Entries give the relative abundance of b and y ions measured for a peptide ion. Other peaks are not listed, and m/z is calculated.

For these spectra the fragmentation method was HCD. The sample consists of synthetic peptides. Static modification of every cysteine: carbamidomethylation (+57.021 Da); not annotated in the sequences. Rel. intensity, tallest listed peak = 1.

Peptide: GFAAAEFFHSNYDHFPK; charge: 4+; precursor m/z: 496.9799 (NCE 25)
147.113 → 0.04 y1; 205.097 → 0.50 b2; 244.166 → 0.17 y2;
264.650 → 0.01 y4²⁺; 276.134 → 0.14 b3; 347.171 → 0.02 b4;
391.234 → 0.04 y3; 480.223 → 0.03 y11³⁺; 504.233 → 0.03 y8²⁺;
523.237 → 0.04 y12³⁺; 528.293 → 0.06 y4; 546.916 → 0.30 y13³⁺;
547.251 → 0.35 b6; 570.595 → 0.24 y14³⁺; 572.762 → 0.10 y9²⁺;
594.274 → 0.17 y15³⁺; 646.296 → 0.14 y10²⁺; 719.831 → 0.39 y11²⁺;
784.352 → 0.49 y12²⁺; 819.870 → 1.00 y13²⁺; 855.389 → 0.19 y14²⁺;
920.426 → 0.02 y7; 1007.458 → 0.06 y8; 1144.517 → 0.03 y9

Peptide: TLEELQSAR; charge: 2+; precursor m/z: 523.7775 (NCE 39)
175.119 → 0.17 y1; 215.139 → 0.35 b2; 231.127 → 0.01 y4²⁺;
246.156 → 0.05 y2; 287.669 → 0.01 y5²⁺; 333.188 → 0.17 y3;
344.182 → 0.05 b3; 461.247 → 0.23 y4; 473.224 → 0.01 b4;
574.331 → 0.34 y5; 703.373 → 0.42 y6; 832.416 → 1.00 y7;
945.500 → 0.04 y8

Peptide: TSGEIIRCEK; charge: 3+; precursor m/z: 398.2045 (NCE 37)
147.113 → 0.28 y1; 189.087 → 0.16 b2; 246.108 → 0.08 b3;
276.155 → 0.04 y2; 296.647 → 0.02 y4²⁺; 353.189 → 0.13 y5²⁺;
409.731 → 0.29 y6²⁺; 436.186 → 0.25 y3; 474.253 → 0.09 y7²⁺;
502.763 → 0.21 y8²⁺; 546.279 → 0.11 y9²⁺; 592.287 → 0.52 y4;
705.371 → 1.00 y5; 818.455 → 0.57 y6; 917.451 → 0.10 b8;
947.498 → 0.11 y7; 1004.519 → 0.08 y8

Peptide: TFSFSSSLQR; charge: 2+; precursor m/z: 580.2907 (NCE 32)
175.119 → 0.05 y1; 249.123 → 0.32 b2; 303.178 → 0.02 y2;
336.155 → 0.08 b3; 339.182 → 0.01 y6²⁺; 412.717 → 0.01 y7²⁺;
416.262 → 0.02 y3; 456.233 → 0.01 y8²⁺; 483.224 → 0.01 b4;
503.294 → 0.06 y4; 529.767 → 0.01 y9²⁺; 570.256 → 0.01 b5;
590.326 → 0.16 y5; 677.358 → 0.43 y6; 824.426 → 0.26 y7;
911.458 → 1.00 y8; 1058.526 → 0.01 y9

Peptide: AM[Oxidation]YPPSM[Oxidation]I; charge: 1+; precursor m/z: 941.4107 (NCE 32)
219.080 → 0.14 b2; 279.137 → 0.03 y2; 366.169 → 0.02 y3;
382.143 → 0.07 b3; 463.222 → 0.11 y4; 479.196 → 0.03 b4;
560.275 → 1.00 y5; 723.338 → 0.09 y6; 810.316 → 0.02 b7

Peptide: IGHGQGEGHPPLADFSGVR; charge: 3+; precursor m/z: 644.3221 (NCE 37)
175.119 → 0.48 y1; 308.172 → 0.16 b3; 331.209 → 0.05 y3;
365.193 → 0.05 b4; 418.241 → 0.08 y4; 437.202 → 0.09 b9²⁺;
481.259 → 0.34 y9²⁺; 493.252 → 0.08 b5; 529.785 → 1.00 y10²⁺;
565.309 → 0.46 y5; 598.315 → 0.03 y11²⁺; 679.316 → 0.06 b7;
680.336 → 0.20 y6; 691.347 → 0.03 y13²⁺; 736.337 → 0.14 b8;
751.373 → 0.46 y7; 757.363 → 0.06 b15²⁺; 812.397 → 0.17 y16²⁺;
864.457 → 0.28 y8; 873.396 → 0.18 b9; 961.510 → 0.89 y9;
1058.563 → 0.78 y10

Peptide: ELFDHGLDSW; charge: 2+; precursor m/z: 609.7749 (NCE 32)
205.097 → 1.00 y1; 243.134 → 0.14 b2; 292.129 → 0.54 y2;
407.156 → 0.02 y3; 577.262 → 0.02 y5; 642.288 → 0.11 b5;
699.310 → 0.16 b6; 714.321 → 0.09 y6; 812.394 → 0.15 b7;
829.348 → 0.08 y7; 927.421 → 0.35 b8; 976.416 → 0.37 y8;
1014.453 → 0.25 b9; 1089.500 → 0.03 y9

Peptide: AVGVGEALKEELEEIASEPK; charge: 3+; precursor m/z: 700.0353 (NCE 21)
147.113 → 0.01 y1; 171.113 → 0.29 b2; 228.134 → 0.13 b3;
244.166 → 0.19 y2; 322.684 → 0.01 y6²⁺; 327.203 → 0.23 b4;
373.208 → 0.08 y3; 384.224 → 0.04 b5; 387.206 → 0.02 y7²⁺;
451.727 → 0.05 y8²⁺; 460.240 → 0.19 y4; 477.766 → 0.01 b10²⁺;
508.269 → 0.04 y9²⁺; 513.267 → 0.05 b6; 531.277 → 0.31 y5;
542.288 → 0.10 b11²⁺; 572.790 → 0.01 y10²⁺; 584.304 → 0.02 b7;
598.830 → 0.12 b12²⁺; 644.361 → 0.20 y6; 663.351 → 0.19 b13²⁺;
697.388 → 0.05 b8; 701.359 → 0.09 y12²⁺; 727.872 → 0.35 b14²⁺;
757.901 → 0.07 y13²⁺; 773.404 → 0.19 y7; 784.414 → 0.17 b15²⁺;
793.420 → 0.09 y14²⁺; 819.933 → 0.14 b16²⁺; 825.483 → 0.02 b9;
857.941 → 0.07 y15²⁺; 863.449 → 0.08 b17²⁺; 886.452 → 0.77 y16²⁺;
902.447 → 0.16 y8; 927.970 → 0.05 b18²⁺; 935.986 → 0.10 y17²⁺;
954.525 → 0.01 b10; 964.497 → 1.00 y18²⁺; 1015.531 → 0.04 y9;
1083.568 → 0.06 b11; 1196.652 → 0.03 b12; 1454.737 → 0.01 b14